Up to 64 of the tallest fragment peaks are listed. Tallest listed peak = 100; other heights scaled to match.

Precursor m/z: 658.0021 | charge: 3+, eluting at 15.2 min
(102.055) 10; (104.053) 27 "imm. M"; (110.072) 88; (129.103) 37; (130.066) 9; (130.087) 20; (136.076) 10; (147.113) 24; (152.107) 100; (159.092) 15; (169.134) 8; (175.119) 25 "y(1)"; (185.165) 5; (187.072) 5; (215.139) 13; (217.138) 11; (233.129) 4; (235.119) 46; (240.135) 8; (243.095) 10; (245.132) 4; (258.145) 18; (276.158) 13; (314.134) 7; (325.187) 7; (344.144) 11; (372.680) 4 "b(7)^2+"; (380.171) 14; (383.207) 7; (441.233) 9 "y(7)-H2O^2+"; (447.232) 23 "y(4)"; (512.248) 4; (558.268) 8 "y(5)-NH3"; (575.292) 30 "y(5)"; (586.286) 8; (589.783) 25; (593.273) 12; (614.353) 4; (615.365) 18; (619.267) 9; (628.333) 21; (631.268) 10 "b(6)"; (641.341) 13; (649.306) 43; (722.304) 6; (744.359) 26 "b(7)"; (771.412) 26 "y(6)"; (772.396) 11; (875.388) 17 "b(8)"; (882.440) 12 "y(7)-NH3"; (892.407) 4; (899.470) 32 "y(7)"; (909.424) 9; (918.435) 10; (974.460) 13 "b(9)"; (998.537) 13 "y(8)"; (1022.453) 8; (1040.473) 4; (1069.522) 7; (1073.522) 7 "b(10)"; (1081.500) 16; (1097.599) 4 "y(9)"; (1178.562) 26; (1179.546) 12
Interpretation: KDDGNTIMVVQK[+68.0262]QGNTR (confident, 99%)
PTMs: crotonylation on K12
Formula: C81H138N26O29S
Calculated monoisotopic mass: 1970.9844 Da
Mass error: +0.0 ppm
Backbone bonds with an ion: 9 of 16
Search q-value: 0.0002
Protein: Outer membrane lipoprotein SlyB (slyB, P0A906)
Location: 118-134
Protein's organism: Escherichia coli
Residues whose order the peaks leave open: K1-T6, G14-T16

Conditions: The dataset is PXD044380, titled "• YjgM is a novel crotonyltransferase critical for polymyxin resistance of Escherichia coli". Species of origin: Escherichia coli. Proteins were subjected to digestion with trypsin. Precursors were fragmented using HCD; instrument: Q Exactive.